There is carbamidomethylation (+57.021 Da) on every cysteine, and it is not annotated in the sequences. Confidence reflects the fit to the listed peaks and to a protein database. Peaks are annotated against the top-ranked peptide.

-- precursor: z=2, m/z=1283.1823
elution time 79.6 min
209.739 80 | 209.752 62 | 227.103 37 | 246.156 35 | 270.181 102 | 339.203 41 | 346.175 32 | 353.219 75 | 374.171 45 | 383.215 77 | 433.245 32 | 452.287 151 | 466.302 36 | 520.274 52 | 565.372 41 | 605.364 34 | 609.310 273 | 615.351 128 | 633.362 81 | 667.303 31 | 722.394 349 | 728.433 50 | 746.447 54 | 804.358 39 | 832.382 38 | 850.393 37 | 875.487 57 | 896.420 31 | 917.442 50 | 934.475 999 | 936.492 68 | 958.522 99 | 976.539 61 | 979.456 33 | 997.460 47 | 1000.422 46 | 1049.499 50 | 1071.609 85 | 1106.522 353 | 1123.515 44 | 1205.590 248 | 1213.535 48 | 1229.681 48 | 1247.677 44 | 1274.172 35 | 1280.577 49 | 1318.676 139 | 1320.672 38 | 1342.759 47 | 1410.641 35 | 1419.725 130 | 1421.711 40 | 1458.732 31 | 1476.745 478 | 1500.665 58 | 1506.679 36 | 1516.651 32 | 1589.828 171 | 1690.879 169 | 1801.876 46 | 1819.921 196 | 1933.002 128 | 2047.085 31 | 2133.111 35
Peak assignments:
* 246.156 = y(2) +AR
* 383.215 = y(3) +H
* 609.310 = y(5) +PE
* 722.394 = y(6) +L
* 934.475 = y(8) +PD
* 1049.499 = y(9) +D
* 1106.522 = y(10) +G
* 1205.590 = y(11) +V
* 1318.676 = y(12) +L
* 1419.725 = y(13) +T
* 1476.745 = y(14) +G
* 1589.828 = y(15) +L
* 1690.879 = y(16) +T
* 1819.921 = y(17) +E
* 1933.002 = y(18) +I
* 2133.111 = y(20) +SI
* 270.181 = b(3) +GLV
* 433.245 = b(4) +Y
* 520.274 = b(5) +S
* 633.362 = b(6) +I
* 746.447 = b(7) +I
* 875.487 = b(8) +E
* 976.539 = b(9) +T
* 917.442 = y(8)-NH3
* 1458.732 = y(14)-H2O
* 615.351 = b(6)-H2O
* 728.433 = b(7)-H2O
* 958.522 = b(9)-H2O
* 1071.609 = b(10)-H2O
* 1229.681 = b(12)-H2O
* 1342.759 = b(13)-H2O
* 605.364 = a(6)
* 1274.172 = precursor-H2O^2
* 227.103 = PE internal
Ranking:
* GLVYSIIETLGTLVGDPDLPEHAR, 0.99
Mods: none; Molecular formula: C115H185N29O37; Calculated monoisotopic mass: 2564.3486 Da; Precursor error: +0.6 ppm; Share of listed intensity explained: 77%; Backbone bonds with an ion: 18 of 23; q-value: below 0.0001; Protein: Major surface protein 3 (H16_A2393, Q0K933); Organism: Cupriavidus necator; Precursor neutral mass: 2564.350 Da

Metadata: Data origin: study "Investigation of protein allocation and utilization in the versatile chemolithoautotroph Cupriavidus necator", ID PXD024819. The sample under study is from Cupriavidus necator H16. Digest: trypsin. Recorded with HCD fragmentation (instrument: Q Exactive HF).